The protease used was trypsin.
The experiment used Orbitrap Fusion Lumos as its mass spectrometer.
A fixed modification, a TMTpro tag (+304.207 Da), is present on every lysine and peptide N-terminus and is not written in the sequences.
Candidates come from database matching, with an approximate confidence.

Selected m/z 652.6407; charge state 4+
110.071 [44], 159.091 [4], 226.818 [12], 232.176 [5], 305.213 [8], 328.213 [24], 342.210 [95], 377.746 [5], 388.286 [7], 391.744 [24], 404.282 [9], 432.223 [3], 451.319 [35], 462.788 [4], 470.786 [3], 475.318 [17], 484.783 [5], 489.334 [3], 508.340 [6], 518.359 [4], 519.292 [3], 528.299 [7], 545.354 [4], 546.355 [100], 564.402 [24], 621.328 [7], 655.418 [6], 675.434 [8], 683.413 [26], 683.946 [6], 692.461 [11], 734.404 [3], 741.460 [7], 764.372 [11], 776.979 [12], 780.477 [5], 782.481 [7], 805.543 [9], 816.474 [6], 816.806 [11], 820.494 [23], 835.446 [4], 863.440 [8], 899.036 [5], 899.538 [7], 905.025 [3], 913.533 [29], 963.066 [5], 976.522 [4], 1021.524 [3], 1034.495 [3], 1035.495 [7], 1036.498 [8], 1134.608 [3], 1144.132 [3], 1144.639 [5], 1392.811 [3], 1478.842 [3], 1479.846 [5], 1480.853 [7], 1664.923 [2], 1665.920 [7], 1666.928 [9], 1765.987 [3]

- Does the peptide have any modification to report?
  No, nothing to report.

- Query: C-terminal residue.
  K = lysine.

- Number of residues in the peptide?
  Length: 15 residues.

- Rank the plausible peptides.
  VAAHVWSADEKLQLK, probability 99%

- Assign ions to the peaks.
  m/z 110.071: immonium H
m/z 159.091: immonium W
m/z 305.213: tag ion
m/z 342.210: b4++
m/z 391.744: b5++
m/z 404.282: b1
m/z 451.319: y1
m/z 475.318: b2
m/z 484.783: b6++
m/z 518.359: a3
m/z 519.292: b7-H2O++
m/z 528.299: b7++
m/z 546.355: b3
m/z 564.402: y2
m/z 621.328: b9++
m/z 655.418: a4
m/z 675.434: y3-NH3
m/z 683.413: b4
m/z 683.946: y6++
m/z 692.461: y3
m/z 741.460: y7++
m/z 776.979: y8++
m/z 782.481: b5
m/z 805.543: y4
m/z 820.494: y9++
m/z 905.025: y10-NH3++
m/z 913.533: y10++
m/z 963.066: y11++

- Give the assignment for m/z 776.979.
  The peak at m/z 776.979 is y8++: the last 8 residues (ADEKLQLK), charge 2+.

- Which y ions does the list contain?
  y1, y2, y3, y4, y6, y7, y8, y9, y10 and y11.